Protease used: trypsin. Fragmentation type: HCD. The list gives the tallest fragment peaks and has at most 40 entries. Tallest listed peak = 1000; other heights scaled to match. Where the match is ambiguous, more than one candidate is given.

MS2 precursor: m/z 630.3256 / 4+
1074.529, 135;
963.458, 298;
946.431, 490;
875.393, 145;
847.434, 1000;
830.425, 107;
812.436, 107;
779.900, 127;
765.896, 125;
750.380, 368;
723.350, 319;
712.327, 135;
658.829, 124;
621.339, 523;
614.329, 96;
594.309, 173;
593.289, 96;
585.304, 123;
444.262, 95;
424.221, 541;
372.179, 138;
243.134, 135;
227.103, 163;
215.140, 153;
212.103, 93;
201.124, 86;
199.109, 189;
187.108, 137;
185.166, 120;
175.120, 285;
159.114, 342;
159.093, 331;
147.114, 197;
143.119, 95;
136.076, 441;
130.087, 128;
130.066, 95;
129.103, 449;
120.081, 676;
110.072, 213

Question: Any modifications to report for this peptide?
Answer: Negative.

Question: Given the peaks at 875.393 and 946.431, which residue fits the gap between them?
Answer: A residue mass of 71.037, that of alanine (A), matches the observed gap of 71.038.

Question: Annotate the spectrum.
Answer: y1 +R at 175.120 | y5 at 621.339 | y6 +E at 750.380 | y7 +P at 847.434 | y7^2 at 424.221 | b6 at 712.327 | b7 +Y at 875.393 | b8 +A at 946.431 | b9 +K at 1074.529 | b10^2 +L at 594.309 | b11^2 +E at 658.829 | b12^2 +E at 723.350 | b13^2 +I at 779.900 | b10-H2O^2 at 585.304 | internal-PE-CO at 199.109 | internal-LE-CO at 215.140 | internal-PE at 227.103 | internal-LE at 243.134 | internal-LEE at 372.179 | imm(F) at 120.081 | imm(Y) at 136.076

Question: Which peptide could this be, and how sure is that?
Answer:
  RPVDDEYAKLEEILPEGFLER - high